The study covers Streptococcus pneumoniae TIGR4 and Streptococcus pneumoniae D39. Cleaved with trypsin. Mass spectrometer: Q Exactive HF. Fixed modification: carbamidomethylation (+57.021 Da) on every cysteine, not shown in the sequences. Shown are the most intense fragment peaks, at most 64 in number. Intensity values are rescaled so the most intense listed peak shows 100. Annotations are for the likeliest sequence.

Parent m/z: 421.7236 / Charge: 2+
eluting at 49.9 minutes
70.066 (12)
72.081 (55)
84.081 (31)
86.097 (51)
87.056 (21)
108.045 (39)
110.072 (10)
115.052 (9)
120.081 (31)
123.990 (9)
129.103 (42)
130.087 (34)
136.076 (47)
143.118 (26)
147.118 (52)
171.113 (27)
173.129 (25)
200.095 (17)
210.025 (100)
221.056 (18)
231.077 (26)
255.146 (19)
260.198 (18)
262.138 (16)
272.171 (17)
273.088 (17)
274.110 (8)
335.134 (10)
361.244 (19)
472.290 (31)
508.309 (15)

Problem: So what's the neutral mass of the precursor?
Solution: Multiplying (m/z − 1.00728) by 2 gives a neutral mass of 841.433 Da.

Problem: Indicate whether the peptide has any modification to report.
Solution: No, there is none to report.

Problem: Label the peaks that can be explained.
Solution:
mz,ion
260.198,y2
361.244,y3
508.309,y4
335.134,b3
129.103,y1-H2O
130.087,y1-NH3
87.056,a1
84.081,imm(K-NH3)
86.097,imm(L/I)
120.081,imm(F)
136.076,imm(Y)

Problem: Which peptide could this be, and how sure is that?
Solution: NGYFTIK, probability 95%